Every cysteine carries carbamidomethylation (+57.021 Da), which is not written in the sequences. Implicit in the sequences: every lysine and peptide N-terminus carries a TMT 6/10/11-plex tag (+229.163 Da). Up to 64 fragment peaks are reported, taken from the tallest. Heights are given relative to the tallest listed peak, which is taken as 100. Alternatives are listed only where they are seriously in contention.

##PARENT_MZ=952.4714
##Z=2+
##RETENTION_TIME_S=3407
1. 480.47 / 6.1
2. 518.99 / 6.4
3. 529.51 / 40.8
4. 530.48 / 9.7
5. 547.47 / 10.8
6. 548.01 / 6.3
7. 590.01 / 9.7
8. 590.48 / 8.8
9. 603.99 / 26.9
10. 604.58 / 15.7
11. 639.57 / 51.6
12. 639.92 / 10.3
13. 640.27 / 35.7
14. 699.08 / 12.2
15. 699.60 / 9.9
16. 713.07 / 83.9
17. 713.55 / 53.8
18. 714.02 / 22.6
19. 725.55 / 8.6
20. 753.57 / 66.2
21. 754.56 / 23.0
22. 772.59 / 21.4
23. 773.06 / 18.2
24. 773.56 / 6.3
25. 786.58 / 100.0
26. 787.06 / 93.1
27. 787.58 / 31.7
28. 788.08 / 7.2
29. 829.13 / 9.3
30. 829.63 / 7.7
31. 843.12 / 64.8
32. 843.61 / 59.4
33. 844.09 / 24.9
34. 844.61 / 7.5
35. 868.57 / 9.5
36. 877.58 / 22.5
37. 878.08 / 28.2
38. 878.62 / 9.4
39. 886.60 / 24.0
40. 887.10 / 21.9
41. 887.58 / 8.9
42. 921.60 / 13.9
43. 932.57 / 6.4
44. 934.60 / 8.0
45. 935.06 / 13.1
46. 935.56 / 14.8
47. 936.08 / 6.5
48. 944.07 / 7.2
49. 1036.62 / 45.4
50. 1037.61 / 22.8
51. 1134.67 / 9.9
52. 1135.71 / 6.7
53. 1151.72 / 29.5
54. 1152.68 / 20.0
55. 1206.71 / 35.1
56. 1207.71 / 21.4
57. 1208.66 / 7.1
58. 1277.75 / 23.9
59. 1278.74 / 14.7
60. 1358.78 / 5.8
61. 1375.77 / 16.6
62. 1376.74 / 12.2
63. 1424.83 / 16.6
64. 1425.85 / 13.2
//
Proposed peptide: SPDSHPADGIAFFISN
Probability correct: 0.99
Mods: only the fixed ones
Calculated mass: 1902.9315 Da
Mass error: -1.7 ppm
Intensity explained: 55%
Peptide ends: one end was not made by the enzyme
Order taken from the database: S1-D3, S4-H5, P6-A7
What each peak is:
480.47 y4
868.57 y8
1151.72 y11 +PAD
1375.77 y13 +SH
529.51 b3 +SPD
753.57 b5 +SH
921.60 b7 +PA
1036.62 b8 +D
547.47 b9++ +G
1206.71 b10 +I
603.99 b10++
1277.75 b11 +A
639.57 b11++
1424.83 b12 +F
713.07 b12++
786.58 b13++ +F
843.12 b14++ +I
886.60 b15++ +S
1134.67 y11-NH3
1358.78 y13-NH3
725.55 a5
530.48 b3 iso1
754.56 b5 iso1
1135.71 y11-NH3 iso1
1152.68 y11 iso1
1207.71 b10 iso1
1278.74 b11 iso1
1376.74 y13 iso1
1425.85 b12 iso1

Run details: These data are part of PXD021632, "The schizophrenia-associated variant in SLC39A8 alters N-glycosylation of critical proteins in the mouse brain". Conditions of this sample: organism: Mus musculus; material: cerebral cortex; time: adult; extract: N-glycopeptides (HILIC and multi-lectin enrichment, PNGase F deglycosylated); fraction: 8. Digestion: trypsin. MS instrument: Orbitrap Fusion Lumos | fragmentation: CID. Fragment m/z values are accurate only to about 0.5.